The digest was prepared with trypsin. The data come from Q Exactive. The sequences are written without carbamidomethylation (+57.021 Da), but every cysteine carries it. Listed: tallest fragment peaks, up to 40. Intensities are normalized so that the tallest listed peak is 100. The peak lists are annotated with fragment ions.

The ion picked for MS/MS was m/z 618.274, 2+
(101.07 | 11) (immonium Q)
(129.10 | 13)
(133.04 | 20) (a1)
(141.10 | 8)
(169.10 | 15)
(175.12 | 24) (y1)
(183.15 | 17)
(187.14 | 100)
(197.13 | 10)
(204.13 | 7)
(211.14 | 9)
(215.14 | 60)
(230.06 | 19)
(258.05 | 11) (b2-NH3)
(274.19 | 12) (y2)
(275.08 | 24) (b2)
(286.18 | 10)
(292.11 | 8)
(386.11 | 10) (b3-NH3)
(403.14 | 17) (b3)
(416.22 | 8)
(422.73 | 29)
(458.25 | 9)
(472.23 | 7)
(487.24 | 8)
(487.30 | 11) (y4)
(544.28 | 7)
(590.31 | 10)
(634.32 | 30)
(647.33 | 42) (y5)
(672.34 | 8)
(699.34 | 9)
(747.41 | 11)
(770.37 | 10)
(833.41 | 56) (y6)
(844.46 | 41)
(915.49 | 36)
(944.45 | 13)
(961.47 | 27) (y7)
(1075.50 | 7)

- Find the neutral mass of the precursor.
  Applying (m/z − 1.00728) × 2 yields 1234.533 Da.

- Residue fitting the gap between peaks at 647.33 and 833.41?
  The interval measures 186.08 and matches tryptophan (W), residue mass 186.08.

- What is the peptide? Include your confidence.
  CNQWCNVVR
Confidence: high

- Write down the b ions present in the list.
  b2 and b3.